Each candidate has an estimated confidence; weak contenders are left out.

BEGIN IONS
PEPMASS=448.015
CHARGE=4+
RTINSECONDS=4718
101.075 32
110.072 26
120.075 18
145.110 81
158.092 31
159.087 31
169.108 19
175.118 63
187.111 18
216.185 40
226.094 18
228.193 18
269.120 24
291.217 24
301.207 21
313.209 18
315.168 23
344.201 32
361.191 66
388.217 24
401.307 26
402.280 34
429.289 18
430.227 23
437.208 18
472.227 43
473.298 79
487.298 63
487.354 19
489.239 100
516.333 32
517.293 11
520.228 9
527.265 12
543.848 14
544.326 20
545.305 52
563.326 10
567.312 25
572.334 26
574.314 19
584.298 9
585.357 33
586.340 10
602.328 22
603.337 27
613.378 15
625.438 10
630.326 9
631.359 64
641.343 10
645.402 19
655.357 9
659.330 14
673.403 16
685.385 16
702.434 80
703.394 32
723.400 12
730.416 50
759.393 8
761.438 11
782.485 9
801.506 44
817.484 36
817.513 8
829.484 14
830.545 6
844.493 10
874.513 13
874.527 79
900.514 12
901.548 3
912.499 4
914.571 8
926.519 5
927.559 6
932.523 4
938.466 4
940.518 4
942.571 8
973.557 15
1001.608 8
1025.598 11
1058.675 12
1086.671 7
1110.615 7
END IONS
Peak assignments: y1 at 175.118 | y4 at 489.239 | y5 at 602.328 | b4 at 545.305 | b5 at 817.513 | b6 at 874.527 | b7(2+) at 487.298 | b8 at 1086.671 | b8(2+) at 543.848 | y1-NH3 at 158.092 | b9-H2O(2+) at 585.357 | a1 at 216.185 | a3 at 402.280 | a8 at 1058.675 | tag ion at 145.110
Ranking:
1. (+144.10)-VSVDK(+144.10)GVLTIQGER (prob. 99%)
Cleavages seen: 8 of 13
Source protein: Hsp20/alpha crystallin family protein (DN052_15375, A0A2W1KDV3)
Position in protein: 67-80
Measured neutral mass: 1788.031 Da

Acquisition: In terms of species, the sample is from Acidithiobacillus ferrooxidans ATCC 53993. Experimental condition: strain: ATCC 53993; material: cells; itraq mix: control (114), adapted to 100 mM CdSO4 (115), 60 min shock in 75 mM CdSO4 (116). Proteins were cut into peptides with trypsin. For these measurements the instrument was TripleTOF 5600.